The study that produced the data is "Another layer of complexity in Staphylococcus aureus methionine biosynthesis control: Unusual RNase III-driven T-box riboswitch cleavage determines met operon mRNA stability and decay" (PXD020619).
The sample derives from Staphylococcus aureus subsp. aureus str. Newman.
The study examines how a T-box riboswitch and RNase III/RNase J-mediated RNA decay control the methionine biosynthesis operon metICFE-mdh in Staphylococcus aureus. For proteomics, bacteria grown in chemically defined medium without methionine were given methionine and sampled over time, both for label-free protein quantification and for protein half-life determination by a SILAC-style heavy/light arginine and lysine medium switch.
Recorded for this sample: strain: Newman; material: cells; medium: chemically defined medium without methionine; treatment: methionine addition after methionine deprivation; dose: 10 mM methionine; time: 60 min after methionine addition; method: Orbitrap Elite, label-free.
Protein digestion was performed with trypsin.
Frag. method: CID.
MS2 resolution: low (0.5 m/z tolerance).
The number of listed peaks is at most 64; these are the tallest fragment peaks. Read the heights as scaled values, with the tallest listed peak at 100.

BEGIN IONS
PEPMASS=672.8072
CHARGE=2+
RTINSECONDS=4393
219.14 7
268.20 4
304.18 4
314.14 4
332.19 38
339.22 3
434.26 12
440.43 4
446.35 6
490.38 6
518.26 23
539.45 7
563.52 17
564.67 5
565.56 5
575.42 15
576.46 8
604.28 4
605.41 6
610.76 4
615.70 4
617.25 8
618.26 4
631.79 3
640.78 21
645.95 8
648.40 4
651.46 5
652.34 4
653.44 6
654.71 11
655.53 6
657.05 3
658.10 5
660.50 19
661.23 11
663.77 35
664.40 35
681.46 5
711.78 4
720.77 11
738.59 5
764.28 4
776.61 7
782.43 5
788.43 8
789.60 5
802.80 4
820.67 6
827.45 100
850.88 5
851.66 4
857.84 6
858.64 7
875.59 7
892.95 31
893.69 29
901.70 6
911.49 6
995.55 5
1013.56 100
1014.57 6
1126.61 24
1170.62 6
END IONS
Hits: {"M(+15.99)ALWYTEMQR": "99%"}
Modified residues: oxidation on M1
Mass error: -0.3 ppm
Explained intensity: 56%
Backbone bonds with an ion: 7 of 9
Source protein: Adenylosuccinate lyase (purB, Q99SX9)
Neutral mass: 1343.600 Da
Residues whose order the peaks leave open: M1-A2, M8-Q9
Annotation: 1013.56 -> y7, 827.45 -> y6, 332.19 -> b3, 663.77 -> prec-H2O(2+), 664.40 -> y5, 1126.61 -> y8, 518.26 -> b4, 563.52 -> y4, 434.26 -> y3, 219.14 -> b2, 1170.62 -> b9, 911.49 -> b7, 490.38 -> a4, 995.55 -> y7-H2O, 564.67 -> y4 iso1, 782.43 -> b6, 681.46 -> b5, 304.18 -> a3, 314.14 -> b3-H2O